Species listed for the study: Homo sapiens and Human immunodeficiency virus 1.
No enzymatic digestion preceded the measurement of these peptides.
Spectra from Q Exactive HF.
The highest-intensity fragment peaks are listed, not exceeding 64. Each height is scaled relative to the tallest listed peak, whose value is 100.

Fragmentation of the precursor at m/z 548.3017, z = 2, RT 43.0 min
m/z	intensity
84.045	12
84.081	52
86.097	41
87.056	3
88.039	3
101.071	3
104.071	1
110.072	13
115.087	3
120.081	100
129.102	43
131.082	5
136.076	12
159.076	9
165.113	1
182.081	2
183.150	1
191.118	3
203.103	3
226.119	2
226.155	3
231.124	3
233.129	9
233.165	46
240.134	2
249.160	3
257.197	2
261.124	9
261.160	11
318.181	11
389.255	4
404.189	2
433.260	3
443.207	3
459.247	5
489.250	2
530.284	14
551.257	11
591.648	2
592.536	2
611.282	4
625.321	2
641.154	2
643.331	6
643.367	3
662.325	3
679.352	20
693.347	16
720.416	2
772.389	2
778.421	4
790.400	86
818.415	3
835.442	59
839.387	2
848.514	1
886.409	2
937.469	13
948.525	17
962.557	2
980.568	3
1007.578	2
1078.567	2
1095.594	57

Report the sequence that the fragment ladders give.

Charge 2+ and m/z 548.3017 put the neutral mass of the precursor at 1094.589 Da.

For the y series, read from the C-terminus and start from water plus a proton (19.018):
y? 404.189: +385.171 = a gap that this step does not resolve
y? 551.257: +147.068 = F
y? 679.352: +128.095 = K
y? 778.421: +99.069 = V
y? 835.442: +57.021 = G
y? 948.525: +113.083 = L/I
From the last y ion to the whole peptide (MH+): 147.07 = F

Beginning at a proton (1.007), read the b ions from the N-terminus:
b2 261.160: +260.153 = a mass that would fit F + L/I
b3 318.181: +57.021 = G
b? 848.514: +530.333 = a gap that this step does not resolve
b? 962.557: +114.043 = N
Step from the final b ion to the whole peptide (MH+ - H2O): 115.03 = D

The complement of y 404.189 lies 156.10 from b 848.514: R

This spectrum was matched to FIGVKFRND, which has a computed mass of 1094.587 Da. Note that the steps do not separate L from I.

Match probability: 0.99
Ions assigned:
F immonium: 120.08
y7: 835.44
prec: 1095.59
K-17 immonium: 84.08
a2: 233.17
L/I immonium: 86.10
y5: 679.35
y8: 948.53
b3: 318.18
b2: 261.16
y4: 551.26
y6: 778.42
y5-17: 662.33
D immonium: 88.04
N immonium: 87.06
y7-17: 818.42
y3: 404.19
b8: 962.56
b7: 848.51
Likely co-fragmented peptide: SAFPYAHRF, charge 2, m/z 548.27; its peaks: b2 159.08, y3 459.25, y4 530.28, y5 693.35, y6 790.40, y7 937.47